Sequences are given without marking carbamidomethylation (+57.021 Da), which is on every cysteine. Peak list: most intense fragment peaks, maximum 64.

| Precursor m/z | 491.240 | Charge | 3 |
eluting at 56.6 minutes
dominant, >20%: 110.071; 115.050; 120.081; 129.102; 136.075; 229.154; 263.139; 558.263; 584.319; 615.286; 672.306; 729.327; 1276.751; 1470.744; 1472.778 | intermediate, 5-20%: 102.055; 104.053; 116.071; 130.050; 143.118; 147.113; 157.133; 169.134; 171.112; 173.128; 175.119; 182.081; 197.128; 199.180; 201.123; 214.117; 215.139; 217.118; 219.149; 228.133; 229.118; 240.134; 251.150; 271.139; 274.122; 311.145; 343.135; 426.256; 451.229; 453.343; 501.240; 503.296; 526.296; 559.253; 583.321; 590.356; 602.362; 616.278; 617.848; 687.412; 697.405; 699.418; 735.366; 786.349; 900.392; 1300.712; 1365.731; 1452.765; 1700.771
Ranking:
  VKMAAAGGGGGGGRYY - 0.99
Mods: none
Monoisotopic mass: 1470.7038 Da
Intensity explained: 27%
Residues whose order the peaks leave open: V1-A6, R14-Y15
Fragment ions: 104.053 -> imm. M, 136.075 -> imm. Y, 182.081 -> y1+, 214.117 -> int. AAA, 271.139 -> int. AAAG, 274.122 -> int. MAA, 501.240 -> y3+, 558.263 -> y4+, 615.286 -> y5+, 672.306 -> y6+, 729.327 -> y7+, 786.349 -> y8+, 900.392 -> y10+

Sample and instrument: Sample organism: Mus musculus. Proteolytic digestion was not part of the sample preparation. Data acquired on Q Exactive.